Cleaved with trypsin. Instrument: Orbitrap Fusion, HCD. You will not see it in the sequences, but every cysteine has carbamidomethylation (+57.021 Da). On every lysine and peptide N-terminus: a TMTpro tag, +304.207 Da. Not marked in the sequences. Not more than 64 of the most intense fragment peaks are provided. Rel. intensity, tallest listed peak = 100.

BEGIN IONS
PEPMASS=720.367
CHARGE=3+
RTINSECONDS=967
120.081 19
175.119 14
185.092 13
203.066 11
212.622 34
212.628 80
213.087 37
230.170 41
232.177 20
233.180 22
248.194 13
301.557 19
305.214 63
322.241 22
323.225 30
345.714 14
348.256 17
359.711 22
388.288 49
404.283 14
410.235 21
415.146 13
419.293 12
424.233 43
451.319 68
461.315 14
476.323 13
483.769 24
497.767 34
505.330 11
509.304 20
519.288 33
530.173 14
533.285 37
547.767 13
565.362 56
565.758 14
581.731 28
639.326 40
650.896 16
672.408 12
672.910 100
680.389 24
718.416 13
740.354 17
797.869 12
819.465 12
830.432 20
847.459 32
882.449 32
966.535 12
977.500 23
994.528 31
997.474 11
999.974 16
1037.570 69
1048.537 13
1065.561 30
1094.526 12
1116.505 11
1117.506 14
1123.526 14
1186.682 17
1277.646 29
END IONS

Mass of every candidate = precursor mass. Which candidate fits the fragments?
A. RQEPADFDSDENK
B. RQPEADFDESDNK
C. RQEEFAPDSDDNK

C, peptide RQEEFAPDSDDNK.

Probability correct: 99%
Annotated peaks:
1037.570: a6+
451.319: y1+
305.214: intact tag
565.362: y2+
424.233: b4++
639.326: b8++
533.285: b6++
497.767: b5++
847.459: b4+
882.449: y5+
994.528: b5+
1065.561: b6+
1277.646: b8+
680.389: y3+
977.500: b5-NH3+
359.711: b3++
830.432: b4-NH3+
120.081: imm(F)
740.354: b10++
461.315: b1+
530.173: int. PDSDD
718.416: b3+
547.767: y7++
1048.537: b6-NH3+
415.146: int. PDSD
966.535: a5+
819.465: a4+
797.869: b11++
1094.526: y7+
997.474: y6+